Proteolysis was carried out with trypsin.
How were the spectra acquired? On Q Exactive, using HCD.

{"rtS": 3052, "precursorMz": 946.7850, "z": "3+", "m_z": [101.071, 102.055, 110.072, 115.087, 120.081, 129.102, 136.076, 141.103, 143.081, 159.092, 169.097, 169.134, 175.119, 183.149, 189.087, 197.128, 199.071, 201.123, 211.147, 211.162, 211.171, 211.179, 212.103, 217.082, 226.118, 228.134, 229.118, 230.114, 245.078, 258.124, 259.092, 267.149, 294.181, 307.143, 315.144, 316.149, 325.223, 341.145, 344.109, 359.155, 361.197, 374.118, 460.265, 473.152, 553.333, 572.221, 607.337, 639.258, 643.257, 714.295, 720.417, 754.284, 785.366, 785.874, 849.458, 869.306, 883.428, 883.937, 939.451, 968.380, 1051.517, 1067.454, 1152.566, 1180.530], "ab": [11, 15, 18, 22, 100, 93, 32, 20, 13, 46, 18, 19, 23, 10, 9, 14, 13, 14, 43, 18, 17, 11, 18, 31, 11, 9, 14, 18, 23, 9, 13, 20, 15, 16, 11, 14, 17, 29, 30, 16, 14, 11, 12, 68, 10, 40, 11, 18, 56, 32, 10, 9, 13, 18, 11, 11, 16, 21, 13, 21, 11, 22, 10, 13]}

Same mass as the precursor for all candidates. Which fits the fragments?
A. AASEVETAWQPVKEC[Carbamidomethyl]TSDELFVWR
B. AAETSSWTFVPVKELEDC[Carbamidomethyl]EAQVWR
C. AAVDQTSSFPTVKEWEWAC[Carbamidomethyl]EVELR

Best fit: A
Matched b and y ions by option: 13 for A, 4 for B and 2 for C.

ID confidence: 0.99
Fragment ions: 101.071: imm(Q) | 102.055: imm(E) | 115.087: a2 | 120.081: imm(F) | 143.081: b2 | 159.092: imm(W) | 175.119: y1 | 212.103: b3-H2O | 230.114: b3 | 316.149: internal-SEV | 325.223: internal-PVK | 341.145: b4-H2O | 359.155: b4 | 361.197: y2 | 460.265: y3 | 607.337: y4 | 720.417: y5 | 785.366: y12^2+ | 785.874: y12^2+ iso1 | 849.458: y6 | 883.428: y14^2+ | 883.937: y14^2+ iso1 | 1051.517: y8 | 1152.566: y9